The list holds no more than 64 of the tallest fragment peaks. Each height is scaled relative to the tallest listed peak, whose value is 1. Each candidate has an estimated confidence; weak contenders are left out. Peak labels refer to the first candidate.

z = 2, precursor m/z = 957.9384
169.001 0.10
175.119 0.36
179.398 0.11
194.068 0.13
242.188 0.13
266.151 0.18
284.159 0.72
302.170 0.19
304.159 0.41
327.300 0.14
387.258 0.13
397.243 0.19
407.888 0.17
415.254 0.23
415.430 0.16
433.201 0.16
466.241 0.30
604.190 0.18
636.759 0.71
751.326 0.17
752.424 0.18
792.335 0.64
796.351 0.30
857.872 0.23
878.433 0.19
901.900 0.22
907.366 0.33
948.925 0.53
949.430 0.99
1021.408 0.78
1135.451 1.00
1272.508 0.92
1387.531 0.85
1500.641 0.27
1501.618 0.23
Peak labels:
175.119	y1 +R
304.159	y2 +E
433.201	y3 +E
792.335	y6 +TEE
907.366	y7 +D
1021.408	y8 +N
1135.451	y9 +N
1272.508	y10 +H
636.759	y10++
1387.531	y11 +N[Deamidated]
1500.641	y12 +L
857.872	y14++ +TL
302.170	b3 +LST
415.254	b4 +L
284.159	b3-H2O
397.243	b4-H2O
387.258	a4
948.925	parent-H2O++
949.430	parent-NH3++
First choice: LSTLLN[Deamidated]HNNDTEEEER [99%]
Molecular formula: C77H123N23O34; Theoretical neutral mass: 1913.8603 Da; Precursor mass error: +1.0 ppm; Protein match: Nipped-B-like protein (NIPBL, Q6KC79); Position in protein: 1279-1294; Organism: Homo sapiens; Measured neutral mass: 1913.862 Da

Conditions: This one is from Homo sapiens. The sample: strain: LoVo. The proteins were cleaved with trypsin. Fragmentation was carried out by HCD.